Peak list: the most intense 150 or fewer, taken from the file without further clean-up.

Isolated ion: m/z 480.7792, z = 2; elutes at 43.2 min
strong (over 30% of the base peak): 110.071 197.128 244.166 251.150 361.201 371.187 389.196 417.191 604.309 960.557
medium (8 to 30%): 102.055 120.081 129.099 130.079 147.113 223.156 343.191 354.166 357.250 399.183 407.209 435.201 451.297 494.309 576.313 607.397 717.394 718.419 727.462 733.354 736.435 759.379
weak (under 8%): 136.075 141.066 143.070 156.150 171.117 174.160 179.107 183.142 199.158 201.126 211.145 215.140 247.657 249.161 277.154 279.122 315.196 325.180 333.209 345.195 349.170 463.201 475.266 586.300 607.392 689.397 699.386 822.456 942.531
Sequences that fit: {"[-17.0265]-QLELHLPK": "99%"}
Molecular formula: C45H73N11O12; Theoretical neutral mass: 959.5440 Da; Precursor error: -0.2 ppm; Matched intensity: 46%; Backbone bonds with an ion: 6 of 7; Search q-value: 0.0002; Precursor neutral mass: 959.544 Da; Order not shown by the fragments: Q1-L2
Assignments:
y1 +K: 147.113
y2 +P: 244.166
y3 +L: 357.250
y4 +H: 494.309
y4++: 247.657
y5 +L: 607.392
y6 +E: 736.435
b3 +[-17.0265]-QLE: 354.166
b5 +LH: 604.309
b6 +L: 717.394
y6-H2O: 718.419
b5-H2O: 586.300
b6-H2O: 699.386
a2: 197.128
a5: 576.313
a6: 689.397
parent: 960.557
immonium E: 102.055
immonium H: 110.071

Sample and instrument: Proteolysis: trypsin.